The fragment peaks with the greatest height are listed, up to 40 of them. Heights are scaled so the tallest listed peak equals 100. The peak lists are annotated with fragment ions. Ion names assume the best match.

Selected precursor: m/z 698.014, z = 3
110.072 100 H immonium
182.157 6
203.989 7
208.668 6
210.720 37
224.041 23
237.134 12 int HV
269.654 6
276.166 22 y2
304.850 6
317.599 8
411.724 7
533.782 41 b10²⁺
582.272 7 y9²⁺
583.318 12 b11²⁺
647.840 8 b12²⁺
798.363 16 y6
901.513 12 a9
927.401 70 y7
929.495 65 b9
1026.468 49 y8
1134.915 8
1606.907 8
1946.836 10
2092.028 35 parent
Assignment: ERGITISTAHVEYETETR
Estimated probability: 90%
Modifications: none
Theoretical neutral mass: 2091.0233 Da
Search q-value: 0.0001
Taxon: Bacillus subtilis

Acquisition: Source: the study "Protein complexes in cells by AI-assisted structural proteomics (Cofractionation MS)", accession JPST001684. Source organism: Bacillus subtilis subsp. subtilis str. 168. Sample conditions: strain: 168. Protease used: trypsin. Analysis was carried out on Q Exactive.